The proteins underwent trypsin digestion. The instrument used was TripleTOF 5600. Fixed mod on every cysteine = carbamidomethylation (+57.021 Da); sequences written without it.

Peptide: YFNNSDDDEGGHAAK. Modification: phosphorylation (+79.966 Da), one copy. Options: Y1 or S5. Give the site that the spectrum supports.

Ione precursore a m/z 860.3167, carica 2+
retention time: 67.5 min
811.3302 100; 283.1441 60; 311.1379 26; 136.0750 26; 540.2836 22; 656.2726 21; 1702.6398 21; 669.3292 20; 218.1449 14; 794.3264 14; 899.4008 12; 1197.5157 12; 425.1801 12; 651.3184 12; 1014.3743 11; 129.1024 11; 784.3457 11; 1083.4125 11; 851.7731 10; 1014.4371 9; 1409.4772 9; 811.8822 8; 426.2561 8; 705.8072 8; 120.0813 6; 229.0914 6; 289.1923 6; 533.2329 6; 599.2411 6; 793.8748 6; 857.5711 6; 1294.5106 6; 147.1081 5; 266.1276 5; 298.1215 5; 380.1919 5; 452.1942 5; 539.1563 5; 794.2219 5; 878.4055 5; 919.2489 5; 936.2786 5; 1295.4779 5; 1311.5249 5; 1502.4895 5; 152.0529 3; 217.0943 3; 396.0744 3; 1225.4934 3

Position of the modification: S5. Written out: YFNNS[Phospho]DDDEGGHAAK. The observation of b2 at 311.1379, b3 at 425.1801 and y13 at 1409.4772 is consistent with S5 and inconsistent with Y1.

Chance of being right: 99%
Interpreted peaks: y3 289.1923; y6 540.2836; y7 669.3292; y8 784.3457; y9 899.4008; y12 1295.4779; y13 1409.4772; b2 311.1379; b3 425.1801; b7 936.2786; b13 1502.4895; y1-H2O 129.1024; y7-H2O 651.3184; y11-H3PO4 1083.4125; y12-H3PO4++ 599.2411; y13-H3PO4 1311.5249; y13-H3PO4++ 656.2726; b7-NH3 919.2489; a2 283.1441; p-H3PO4++ 811.3302; int(NN) 229.0914; F immonium 120.0813; Y immonium 136.0750